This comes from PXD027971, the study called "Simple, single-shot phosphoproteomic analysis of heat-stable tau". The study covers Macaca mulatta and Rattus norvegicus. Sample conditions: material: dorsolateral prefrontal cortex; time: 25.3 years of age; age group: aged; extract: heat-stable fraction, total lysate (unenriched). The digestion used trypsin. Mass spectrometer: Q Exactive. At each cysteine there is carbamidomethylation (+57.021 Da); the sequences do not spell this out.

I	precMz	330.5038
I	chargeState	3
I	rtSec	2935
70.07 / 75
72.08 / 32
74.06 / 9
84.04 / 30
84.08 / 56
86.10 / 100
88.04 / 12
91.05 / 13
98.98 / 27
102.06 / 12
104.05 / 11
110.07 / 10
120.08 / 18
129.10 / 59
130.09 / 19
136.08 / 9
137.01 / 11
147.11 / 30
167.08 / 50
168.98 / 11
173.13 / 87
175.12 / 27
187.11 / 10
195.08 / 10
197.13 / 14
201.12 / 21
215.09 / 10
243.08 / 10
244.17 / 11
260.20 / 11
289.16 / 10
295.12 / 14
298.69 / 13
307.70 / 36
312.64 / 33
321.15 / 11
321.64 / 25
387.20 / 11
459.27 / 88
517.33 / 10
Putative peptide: EMDPEKLK
Probability correct: 0.98
Mods: none
Elemental formula: C42H72N10O15S
Mass error: -0.4 ppm
Intensity explained: 47%
Bonds covered: 4 of 7
Precursor neutral mass: 988.490 Da
Annotated peaks: y1 147.11, y1^2 74.06, y2 260.20, y4 517.33, y5^2 307.70, y1-H2O 129.10, y1-NH3 130.09, y5-H2O^2 298.69, b2-H2O 243.08, a1 102.06, imm. P 70.07, imm. E-H2O 84.04, imm. K-NH3 84.08, imm. L/I 86.10, imm. D 88.04, imm. M 104.05